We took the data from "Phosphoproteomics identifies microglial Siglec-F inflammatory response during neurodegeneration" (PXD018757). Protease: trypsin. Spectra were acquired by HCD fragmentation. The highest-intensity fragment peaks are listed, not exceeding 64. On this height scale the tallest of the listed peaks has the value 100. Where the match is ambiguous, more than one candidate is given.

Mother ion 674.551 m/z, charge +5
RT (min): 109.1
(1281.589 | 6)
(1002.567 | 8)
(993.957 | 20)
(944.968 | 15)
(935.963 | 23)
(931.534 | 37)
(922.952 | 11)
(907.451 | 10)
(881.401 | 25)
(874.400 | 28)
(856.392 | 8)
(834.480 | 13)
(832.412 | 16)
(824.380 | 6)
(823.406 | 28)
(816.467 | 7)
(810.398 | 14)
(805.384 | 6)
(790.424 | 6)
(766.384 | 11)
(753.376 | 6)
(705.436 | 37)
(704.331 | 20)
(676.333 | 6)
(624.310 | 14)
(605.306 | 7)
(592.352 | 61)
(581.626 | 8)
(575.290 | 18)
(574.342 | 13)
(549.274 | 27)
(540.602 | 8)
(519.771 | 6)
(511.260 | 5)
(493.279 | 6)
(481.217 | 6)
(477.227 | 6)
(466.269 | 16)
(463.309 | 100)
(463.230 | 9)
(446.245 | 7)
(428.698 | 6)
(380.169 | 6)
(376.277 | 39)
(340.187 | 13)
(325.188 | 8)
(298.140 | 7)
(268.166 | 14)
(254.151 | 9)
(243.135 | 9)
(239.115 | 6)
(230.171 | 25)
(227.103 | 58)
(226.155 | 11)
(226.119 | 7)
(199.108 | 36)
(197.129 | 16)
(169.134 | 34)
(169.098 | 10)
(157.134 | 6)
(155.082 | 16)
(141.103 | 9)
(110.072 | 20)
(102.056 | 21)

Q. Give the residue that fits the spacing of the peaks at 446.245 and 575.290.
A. Here the gap is 129.045, a match for glutamate (E) with its residue mass of 129.043.

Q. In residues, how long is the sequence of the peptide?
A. The peptide is 27 residues long.

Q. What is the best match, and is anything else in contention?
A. [TMT6plex]-SEEETS[Phospho]PLVTHQNPAGPVAIAPELESK[TMT6plex], highly likely

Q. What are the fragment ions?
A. y2 = 463.309 | y3 = 592.352 | int(PE) = 227.103 | y1 = 376.277 | y4 = 705.436 | y6 = 931.534 | int(PE-CO) = 199.108 | int(PV-CO) = 169.134 | b6-H3PO4 = 874.400 | whole tag = 230.171 | b13^2 = 881.401 | Imm-E = 102.056 | b4 = 704.331 | Imm-H = 110.072 | b16^2 = 993.957 | b3 = 575.290 | int(GP) = 155.082 | int(PV) = 197.129 | b13-H3PO4^2 = 832.412 | y6^2 = 466.269 | b16-H3PO4^2 = 944.968 | int(PVA) = 268.166 | y5 = 834.480 | y3-H2O = 574.342 | int(PEL) = 340.187 | int(PA) = 169.098 | int(PA-CO) = 141.103 | int(GPV) = 254.151 | int(EL) = 243.135 | int(AGPV) = 325.188 | y7 = 1002.567 | y5-H2O = 816.467 | b2 = 446.245 | int(APE) = 298.140 | int(PAG) = 226.119 | int(THQN) = 481.217 | int(HQN) = 380.169 | b9 = 1281.589 | b12^2 = 824.380 | a4 = 676.333 | y7-NH3^2 = 493.279 | b5 = 805.384 | int(TH) = 239.115

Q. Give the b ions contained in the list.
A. b2, b3, b4, b5, b9, b12, b13 and b16.